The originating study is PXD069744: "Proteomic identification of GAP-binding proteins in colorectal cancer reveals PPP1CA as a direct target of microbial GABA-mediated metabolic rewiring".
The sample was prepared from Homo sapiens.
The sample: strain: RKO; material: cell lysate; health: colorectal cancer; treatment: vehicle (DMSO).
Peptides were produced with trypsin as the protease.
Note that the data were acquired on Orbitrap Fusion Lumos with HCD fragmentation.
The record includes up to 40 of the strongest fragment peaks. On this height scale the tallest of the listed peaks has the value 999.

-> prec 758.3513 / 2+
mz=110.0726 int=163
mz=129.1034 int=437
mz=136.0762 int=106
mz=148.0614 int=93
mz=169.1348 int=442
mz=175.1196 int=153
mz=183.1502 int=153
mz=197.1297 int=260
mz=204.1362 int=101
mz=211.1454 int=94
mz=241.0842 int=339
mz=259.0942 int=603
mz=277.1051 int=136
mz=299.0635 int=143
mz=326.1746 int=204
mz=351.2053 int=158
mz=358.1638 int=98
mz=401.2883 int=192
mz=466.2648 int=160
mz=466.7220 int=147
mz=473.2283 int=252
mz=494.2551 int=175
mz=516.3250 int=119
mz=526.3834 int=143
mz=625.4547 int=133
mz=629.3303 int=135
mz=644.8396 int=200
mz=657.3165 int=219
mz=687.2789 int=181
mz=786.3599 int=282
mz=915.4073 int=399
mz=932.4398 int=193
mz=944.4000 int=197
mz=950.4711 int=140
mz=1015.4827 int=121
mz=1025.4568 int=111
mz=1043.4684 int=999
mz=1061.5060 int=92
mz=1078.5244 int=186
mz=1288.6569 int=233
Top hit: VWAHYEEQPVEE, probability 0.99
Elemental formula: C69H94N16O23
Theoretical neutral mass: 1514.6678 Da
Mass error: +13.4 ppm
Bond coverage: 7 of 11
Species: Homo sapiens
Neutral mass: 1514.688 Da
Order taken from the database: V1-H4, P9-V10
Labelled peaks:
y1: 148.0614
y2: 277.1051
y4: 473.2283
b4: 494.2551
b5: 657.3165
b6: 786.3599
b7: 915.4073
b8: 1043.4684
y2-H2O: 259.0942
y3-H2O: 358.1638
b8-H2O: 1025.4568
internal PV-CO: 169.1348
internal PV: 197.1297
internal PVE: 326.1746
immonium H: 110.0726
immonium Y: 136.0762